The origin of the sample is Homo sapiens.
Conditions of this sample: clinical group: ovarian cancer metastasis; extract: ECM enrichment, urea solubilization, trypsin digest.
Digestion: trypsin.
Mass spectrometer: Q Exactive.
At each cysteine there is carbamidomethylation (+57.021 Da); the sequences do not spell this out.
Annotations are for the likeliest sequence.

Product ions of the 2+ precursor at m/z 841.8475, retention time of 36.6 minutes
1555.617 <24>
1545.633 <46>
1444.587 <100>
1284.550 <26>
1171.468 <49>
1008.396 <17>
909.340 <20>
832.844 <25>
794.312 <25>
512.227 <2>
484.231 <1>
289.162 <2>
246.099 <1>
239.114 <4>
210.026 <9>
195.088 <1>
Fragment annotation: y2 (289.162); y6 (794.312); y7 (909.340); y8 (1008.396); y9 (1171.468); y10 (1284.550); y11 (1444.587); y12 (1545.633); b2 (239.114); b4 (512.227); a4 (484.231); p-H2O++ (832.844)
Ranking:
1. HTCIYVDECSENR | confident
Mods: only the fixed ones
Chemical formula: C67H103N21O26S2
Calculated monoisotopic mass: 1681.6825 Da
Error: -1.2 ppm
Intensity explained: 90%
Bonds covered: 8 of 12